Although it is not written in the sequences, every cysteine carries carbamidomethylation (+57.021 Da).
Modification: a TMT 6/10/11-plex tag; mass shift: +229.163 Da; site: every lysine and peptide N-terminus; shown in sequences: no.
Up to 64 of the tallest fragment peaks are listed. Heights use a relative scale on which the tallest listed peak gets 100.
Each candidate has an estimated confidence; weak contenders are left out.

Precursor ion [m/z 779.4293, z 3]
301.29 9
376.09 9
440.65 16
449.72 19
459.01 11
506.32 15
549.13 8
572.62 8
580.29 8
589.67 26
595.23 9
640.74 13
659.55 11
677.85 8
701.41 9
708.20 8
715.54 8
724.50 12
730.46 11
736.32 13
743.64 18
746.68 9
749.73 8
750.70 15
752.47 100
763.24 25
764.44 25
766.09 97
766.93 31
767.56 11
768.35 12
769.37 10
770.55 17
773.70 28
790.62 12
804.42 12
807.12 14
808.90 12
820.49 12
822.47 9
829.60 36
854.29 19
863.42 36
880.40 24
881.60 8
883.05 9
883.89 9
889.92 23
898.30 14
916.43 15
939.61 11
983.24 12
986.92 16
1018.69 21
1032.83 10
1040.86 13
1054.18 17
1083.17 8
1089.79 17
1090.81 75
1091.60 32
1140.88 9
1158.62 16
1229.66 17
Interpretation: AASISAVSLEVAQPGPSNRPR - high
Elemental formula: C97[13C]4H171N30[15N]O32
Intensity explained: 21%
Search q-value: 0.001
Protein: Basement membrane-specific heparan sulfate proteoglycan core protein (HSPG2, P98160)
Position in protein: 1503-1523
Labelled peaks:
m/z 863.42: y8-NH3
m/z 829.60: b7
m/z 773.70: precursor-H2O^3
m/z 880.40: y8
m/z 1018.69: y20^2
m/z 1158.62: b10
m/z 916.43: b8
m/z 804.42: y15^2
m/z 983.24: y19^2
m/z 939.61: y18^2
m/z 730.46: b6
m/z 301.29: b1
m/z 883.05: y17^2
m/z 708.20: y6-H2O

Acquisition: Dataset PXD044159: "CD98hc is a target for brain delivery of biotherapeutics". Sampled organism(s): Homo sapiens. enzyme=trypsin. Fragmentation was carried out by CID, with Orbitrap Fusion as the instrument. MS2 resolution: low (0.5 m/z tolerance).